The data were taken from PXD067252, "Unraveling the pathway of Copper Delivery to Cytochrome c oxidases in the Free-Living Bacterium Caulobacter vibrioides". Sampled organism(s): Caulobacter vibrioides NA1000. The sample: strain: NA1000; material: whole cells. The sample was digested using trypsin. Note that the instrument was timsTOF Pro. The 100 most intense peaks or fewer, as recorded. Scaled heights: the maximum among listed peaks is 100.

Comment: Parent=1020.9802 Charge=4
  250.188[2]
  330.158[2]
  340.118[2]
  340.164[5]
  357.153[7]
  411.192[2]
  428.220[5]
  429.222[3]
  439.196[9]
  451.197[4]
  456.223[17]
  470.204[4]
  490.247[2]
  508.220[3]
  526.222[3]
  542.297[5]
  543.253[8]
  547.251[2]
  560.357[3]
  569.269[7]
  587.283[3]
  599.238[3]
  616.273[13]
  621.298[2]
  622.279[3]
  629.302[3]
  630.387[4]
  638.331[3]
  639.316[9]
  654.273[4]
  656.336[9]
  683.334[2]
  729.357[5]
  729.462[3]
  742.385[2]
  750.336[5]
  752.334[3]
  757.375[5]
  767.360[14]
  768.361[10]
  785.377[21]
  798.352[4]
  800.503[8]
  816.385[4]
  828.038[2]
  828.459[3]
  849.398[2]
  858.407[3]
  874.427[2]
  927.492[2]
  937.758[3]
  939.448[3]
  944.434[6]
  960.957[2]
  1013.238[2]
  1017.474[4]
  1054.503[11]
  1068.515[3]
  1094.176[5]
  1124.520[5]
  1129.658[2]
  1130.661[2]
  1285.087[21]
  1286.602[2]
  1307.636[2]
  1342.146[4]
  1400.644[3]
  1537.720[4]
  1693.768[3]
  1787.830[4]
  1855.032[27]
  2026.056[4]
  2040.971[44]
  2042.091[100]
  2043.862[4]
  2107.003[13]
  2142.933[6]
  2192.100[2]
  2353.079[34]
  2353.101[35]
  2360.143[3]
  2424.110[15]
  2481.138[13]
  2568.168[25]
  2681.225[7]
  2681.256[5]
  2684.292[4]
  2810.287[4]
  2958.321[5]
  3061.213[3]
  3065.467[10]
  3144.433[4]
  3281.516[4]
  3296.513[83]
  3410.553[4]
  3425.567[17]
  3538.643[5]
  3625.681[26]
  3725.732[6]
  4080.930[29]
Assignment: NGANVSLEPGGQFELSGAPLSTMHEIC(cam)EETGQHLDEVK (prob. 90%)
Modified residues: carbamidomethylation on C27
Elemental formula: C172H270N48O63S2
Theoretical neutral mass: 4079.8841 Da
Bond coverage: 14 of 37
Protein: Glutamate--cysteine ligase (CCNA_03527, A0A0H3CDJ0)
Organism: Caulobacter vibrioides
Annotated peaks:
* 490.25 = y4+
* 2142.93 = y18+
* 2353.08 = y20+
* 2424.11 = y21+
* 2481.14 = y22+
* 2568.17 = y23+
* 2681.26 = y24+
* 2810.29 = y25+
* 3296.51 = y30+
* 3425.57 = y31+
* 3538.64 = y32+
* 3625.68 = y33+
* 357.15 = b4+
* 456.22 = b5+
* 543.25 = b6+
* 656.34 = b7+
* 785.38 = b8+
* 939.45 = b10+
* 1400.64 = b14+
* 439.20 = b5-NH3+
* 526.22 = b6-NH3+
* 638.33 = b7-H2O+
* 639.32 = b7-NH3+
* 767.36 = b8-H2O+
* 1787.83 = b34-NH3++
* 340.16 = internal-PGGQ
* 616.27 = internal-PGGQFE
* 768.36 = b8-H2O+ 13C